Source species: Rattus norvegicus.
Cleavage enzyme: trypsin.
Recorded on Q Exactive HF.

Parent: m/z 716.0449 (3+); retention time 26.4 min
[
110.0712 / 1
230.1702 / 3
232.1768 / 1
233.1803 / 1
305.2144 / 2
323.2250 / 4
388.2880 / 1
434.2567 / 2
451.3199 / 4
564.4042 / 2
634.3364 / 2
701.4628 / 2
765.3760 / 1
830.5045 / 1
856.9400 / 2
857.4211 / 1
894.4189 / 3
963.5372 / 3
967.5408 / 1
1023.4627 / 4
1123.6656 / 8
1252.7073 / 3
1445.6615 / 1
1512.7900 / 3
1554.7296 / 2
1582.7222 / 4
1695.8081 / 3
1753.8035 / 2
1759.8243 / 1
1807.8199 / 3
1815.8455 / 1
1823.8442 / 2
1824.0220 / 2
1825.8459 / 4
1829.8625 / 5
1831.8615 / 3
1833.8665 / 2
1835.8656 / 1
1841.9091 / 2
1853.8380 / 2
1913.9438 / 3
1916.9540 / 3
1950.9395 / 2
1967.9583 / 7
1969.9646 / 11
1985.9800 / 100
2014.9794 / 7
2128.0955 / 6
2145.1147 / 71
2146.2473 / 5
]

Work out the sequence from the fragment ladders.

The precursor's neutral mass is 2145.113 Da, given m/z 716.0449 and charge 3+.

Starting from water plus a proton (19.018), the y series reads from the C-terminus:
y1 451.3199: +432.3021 = K(+304.21)
y2 564.4042: +113.0843 = L/I
y3 701.4628: +137.0586 = H
y4 830.5045: +129.0417 = E
y6 1123.6656: +293.1611 = a gap that fits H + R (order open)
y7 1252.7073: +129.0417 = E
y9 1512.7900: +260.0827 = a gap that fits E + M (order open)
What is left from the last y ion to MH+: 633.33 = a gap of unknown composition

Reading the b ions from the N-terminus, with a proton (1.007) as the start:
b1 434.2567: +433.2494 = E with the terminal +304.21
b3 634.3364: +200.0797 = a gap that fits A + E (order open)
b4 765.3760: +131.0396 = M
b5 894.4189: +129.0429 = E
b6 1023.4627: +129.0438 = E
b? 1445.6615: +422.1988 = a gap of unknown composition
b? 1582.7222: +137.0607 = H
b? 1695.8081: +113.0859 = L/I
What is left from the last b ion to MH+ less water: 432.30 = K(+304.21)

Result: (tmtpro)-E{200.0797}MEE{293.1611}EHLK(tmtpro), incomplete where a mass is shown. L stands for leucine or isoleucine, which have the same mass.

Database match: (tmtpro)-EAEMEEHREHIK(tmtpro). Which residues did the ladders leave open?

200.0797 Da is AE, whose residues add up to 200.080.
293.1611 Da is HR, whose residues add up to 293.160.
Peptide mass: 2145.113 Da (calculated).

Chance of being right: 99%
Annotated peaks: y1 (451.3199) | y2 (564.4042) | y3 (701.4628) | y4 (830.5045) | y6 (1123.6656) | y7 (1252.7073) | y9 (1512.7900) | y11(2+) (856.9400) | b1 (434.2567) | b3 (634.3364) | b4 (765.3760) | b5 (894.4189) | b6 (1023.4627) | b9 (1445.6615) | b10 (1582.7222) | b11 (1695.8081) | a10 (1554.7296) | immonium H (110.0712) | tag ion (305.2144)